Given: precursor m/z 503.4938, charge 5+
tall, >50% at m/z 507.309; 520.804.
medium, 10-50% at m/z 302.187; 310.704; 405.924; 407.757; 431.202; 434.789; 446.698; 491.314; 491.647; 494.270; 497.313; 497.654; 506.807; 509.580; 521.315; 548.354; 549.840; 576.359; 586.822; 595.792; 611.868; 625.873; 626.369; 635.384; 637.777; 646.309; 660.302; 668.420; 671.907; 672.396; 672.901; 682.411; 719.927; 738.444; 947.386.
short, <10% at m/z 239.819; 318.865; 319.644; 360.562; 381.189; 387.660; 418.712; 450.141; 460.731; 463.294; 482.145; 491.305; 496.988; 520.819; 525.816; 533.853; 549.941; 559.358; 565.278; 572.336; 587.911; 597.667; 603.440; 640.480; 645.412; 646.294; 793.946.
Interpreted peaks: 671.907 y(12)^2, 310.704 b(5)^2, 239.819 b(6)^3 +P, 407.757 b(7)^2 +P, 520.804 b(9)^2 +PE, 549.840 y(10)-18^2, 302.187 b(5)-17^2
Leading candidate: RLPRPPPPEMPESLKKKLGLTE (uncertain, 60%) / none of these (uncertain, 40%)
Measured neutral mass: 2512.433 Da

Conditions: In terms of species, the sample is from Mus musculus. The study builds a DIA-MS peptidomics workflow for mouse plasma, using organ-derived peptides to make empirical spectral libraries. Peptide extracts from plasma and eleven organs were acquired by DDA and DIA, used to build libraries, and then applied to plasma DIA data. The sample: material: pancreas; extract: endogenous peptide extract. The experiment did not involve protease digestion of the sample. Analysis was carried out on timsTOF HT.